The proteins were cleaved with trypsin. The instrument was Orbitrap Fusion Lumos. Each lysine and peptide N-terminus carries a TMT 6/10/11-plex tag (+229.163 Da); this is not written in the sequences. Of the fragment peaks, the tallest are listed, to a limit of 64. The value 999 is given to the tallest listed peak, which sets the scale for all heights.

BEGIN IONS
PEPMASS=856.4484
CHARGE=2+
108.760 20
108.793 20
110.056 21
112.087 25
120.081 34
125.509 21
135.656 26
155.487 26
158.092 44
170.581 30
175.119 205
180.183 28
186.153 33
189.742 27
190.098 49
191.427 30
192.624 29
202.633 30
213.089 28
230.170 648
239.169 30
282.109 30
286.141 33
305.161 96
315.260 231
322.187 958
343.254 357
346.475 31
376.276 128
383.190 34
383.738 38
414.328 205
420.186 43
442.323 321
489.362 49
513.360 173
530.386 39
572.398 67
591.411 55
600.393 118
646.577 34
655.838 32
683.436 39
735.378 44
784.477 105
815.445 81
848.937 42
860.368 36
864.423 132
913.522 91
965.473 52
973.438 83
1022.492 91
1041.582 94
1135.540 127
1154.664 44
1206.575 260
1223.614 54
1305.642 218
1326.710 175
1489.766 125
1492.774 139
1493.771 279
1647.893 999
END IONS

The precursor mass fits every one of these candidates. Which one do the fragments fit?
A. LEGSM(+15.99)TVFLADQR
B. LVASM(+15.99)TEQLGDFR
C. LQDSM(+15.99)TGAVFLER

Choose B, LVASM(+15.99)TEQLGDFR. Matched b and y ions stand at 3 for A, 9 for B and 2 for C.

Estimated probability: 0.99
Assigned peaks:
imm R-NH3 112.087
imm F 120.081
y1-NH3 158.092
y1 175.119
whole tag 230.170
int(LGD) 286.141
y2-NH3 305.161
a1 315.260
y2 322.187
b1 343.254
a2 414.328
y3-NH3 420.186
b2 442.323
b3 513.360
a4 572.398
b4 600.393
y6 735.378
b6-CH4SO 784.477
y7 864.423
b7-CH4SO 913.522
y8 965.473
b8-CH4SO 1041.582
y10-CH4SO 1135.540
b9-CH4SO 1154.664
y11-CH4SO 1206.575
y12-CH4SO 1305.642
b11-CH4SO 1326.710